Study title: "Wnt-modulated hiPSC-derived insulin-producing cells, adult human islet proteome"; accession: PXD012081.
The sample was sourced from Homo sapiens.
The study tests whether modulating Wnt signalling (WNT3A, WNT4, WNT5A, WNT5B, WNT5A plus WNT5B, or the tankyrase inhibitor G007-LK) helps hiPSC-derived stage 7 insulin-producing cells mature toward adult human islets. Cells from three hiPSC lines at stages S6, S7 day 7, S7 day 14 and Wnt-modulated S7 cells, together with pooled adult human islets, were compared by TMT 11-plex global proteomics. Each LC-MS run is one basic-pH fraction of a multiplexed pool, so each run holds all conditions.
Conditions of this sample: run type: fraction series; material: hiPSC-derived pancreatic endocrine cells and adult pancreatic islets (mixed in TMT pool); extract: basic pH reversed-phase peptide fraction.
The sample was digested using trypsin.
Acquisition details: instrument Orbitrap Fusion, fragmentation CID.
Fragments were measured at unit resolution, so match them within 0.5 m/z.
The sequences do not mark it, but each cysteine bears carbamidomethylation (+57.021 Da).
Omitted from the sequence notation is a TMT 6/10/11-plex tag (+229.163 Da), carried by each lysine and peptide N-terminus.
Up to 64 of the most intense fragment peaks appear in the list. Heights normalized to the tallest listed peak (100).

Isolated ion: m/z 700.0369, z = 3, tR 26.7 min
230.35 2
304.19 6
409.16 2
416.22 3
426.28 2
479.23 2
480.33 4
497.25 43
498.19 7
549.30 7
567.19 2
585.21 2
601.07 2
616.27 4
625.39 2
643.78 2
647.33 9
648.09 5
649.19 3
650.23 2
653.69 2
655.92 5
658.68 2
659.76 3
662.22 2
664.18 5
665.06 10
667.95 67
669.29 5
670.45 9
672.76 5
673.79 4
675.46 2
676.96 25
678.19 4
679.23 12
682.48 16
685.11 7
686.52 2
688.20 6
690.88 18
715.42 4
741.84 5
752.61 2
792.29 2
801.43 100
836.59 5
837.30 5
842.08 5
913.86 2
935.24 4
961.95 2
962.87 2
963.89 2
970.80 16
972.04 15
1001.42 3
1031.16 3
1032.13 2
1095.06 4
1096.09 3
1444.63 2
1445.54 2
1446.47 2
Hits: {"GEAEGQAEAKGDAPGPR": "99%"}
Modifications: only the fixed ones
Molecular formula: C82[13C]8H146N24[15N]2O31
Monoisotopic mass: 2097.0856 Da
Precursor mass error: +1.5 ppm
Intensity explained: 38%
Cleavages seen: 6 of 16
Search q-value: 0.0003
Species: Homo sapiens
Stretches of unproven order: G1-E2, A3-E4, G5-E8, A9-K10, G11-D12, P14-R17
Marked peaks: 416.22 is b2, 426.28 is y4, 479.23 is y5-H2O, 480.33 is y5-NH3, 497.25 is y5, 498.19 is y5 isotope, 549.30 is y9²⁺, 616.27 is b4, 669.29 is y7, 715.42 is b10²⁺, 741.84 is y13²⁺, 801.43 is b6 or b12²⁺, 842.08 is y15²⁺, 1001.42 is b8